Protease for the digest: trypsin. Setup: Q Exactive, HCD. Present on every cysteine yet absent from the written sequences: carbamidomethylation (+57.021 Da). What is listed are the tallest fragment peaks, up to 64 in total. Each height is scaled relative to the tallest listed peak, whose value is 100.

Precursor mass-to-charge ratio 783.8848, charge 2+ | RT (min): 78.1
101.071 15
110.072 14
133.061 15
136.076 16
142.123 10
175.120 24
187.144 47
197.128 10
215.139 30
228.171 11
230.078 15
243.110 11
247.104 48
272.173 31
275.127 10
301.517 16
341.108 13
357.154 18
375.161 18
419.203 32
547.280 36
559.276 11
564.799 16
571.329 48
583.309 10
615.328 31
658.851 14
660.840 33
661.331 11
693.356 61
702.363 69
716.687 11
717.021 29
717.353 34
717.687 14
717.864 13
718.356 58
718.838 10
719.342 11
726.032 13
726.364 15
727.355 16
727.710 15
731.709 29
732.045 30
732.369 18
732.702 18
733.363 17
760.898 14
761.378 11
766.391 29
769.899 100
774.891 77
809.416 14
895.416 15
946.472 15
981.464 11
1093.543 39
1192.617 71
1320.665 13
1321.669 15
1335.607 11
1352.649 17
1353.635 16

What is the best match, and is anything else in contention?
1. ITSEQLHHFVQNN [secure]

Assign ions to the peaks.
* 101.071 = Imm-Q
* 110.072 = Imm-H
* 133.061 = y(1)
* 187.144 = a(2)
* 197.128 = b(2)-18
* 215.139 = b(2)
* 230.078 = y(2)-17
* 247.104 = y(2)
* 357.154 = y(3)-18
* 375.161 = y(3)
* 547.280 = b(9)^2
* 559.276 = b(5)
* 660.840 = b(11)^2
* 717.864 = b(12)^2
* 718.838 = y(12)-17^2
* 719.342 = y(12)-17^2 13C
* 727.355 = y(12)^2
* 774.891 = precursor-18^2
* 809.416 = b(7)
* 895.416 = y(7)
* 946.472 = b(8)
* 1093.543 = b(9)
* 1192.617 = b(10)
* 1320.665 = b(11)
* 1321.669 = b(11) 13C
* 1335.607 = y(11)-17
* 1352.649 = y(11)

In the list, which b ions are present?
b2, b5, b7, b8, b9, b10, b11 and b12.

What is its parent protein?
Cytochrome b-c1 complex subunit 2, mitochondrial (UQCRC2, A0A8V0YZL1, Gallus gallus), residues 237 to 249; it is shared, with other genes numbering 1.